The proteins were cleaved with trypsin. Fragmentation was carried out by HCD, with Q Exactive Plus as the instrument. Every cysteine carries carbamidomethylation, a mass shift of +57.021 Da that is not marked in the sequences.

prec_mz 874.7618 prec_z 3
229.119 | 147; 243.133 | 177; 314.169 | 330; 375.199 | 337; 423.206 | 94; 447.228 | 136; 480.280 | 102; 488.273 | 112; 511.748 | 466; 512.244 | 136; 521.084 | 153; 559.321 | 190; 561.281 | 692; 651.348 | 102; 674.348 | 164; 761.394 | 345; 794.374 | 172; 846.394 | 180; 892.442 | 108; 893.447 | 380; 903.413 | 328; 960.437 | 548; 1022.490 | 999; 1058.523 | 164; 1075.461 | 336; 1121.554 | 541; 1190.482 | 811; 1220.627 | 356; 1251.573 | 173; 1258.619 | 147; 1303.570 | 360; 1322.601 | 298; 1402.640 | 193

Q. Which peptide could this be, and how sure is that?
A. {"ALDHTNAAVEVVVLDDGGGDDALAER": "99%"}

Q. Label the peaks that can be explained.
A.
b10	1022.490
y12	1190.482
b11^2+	561.281
y10	960.437
b11	1121.554
b10^2+	511.748
b9	893.447
y13	1303.570
b12	1220.627
y3	375.199
y11	1075.461
internal LAE	314.169
y9	903.413
y14	1402.640
y5	559.321
y8	846.394
b8	794.374
y6	674.348
internal LD	229.119
b9^2+	447.228
b13-H2O^2+	651.348

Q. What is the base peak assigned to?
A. The peak at m/z 1022.490 is b10: the first 10 residues (ALDHTNAAVE), charge 1+.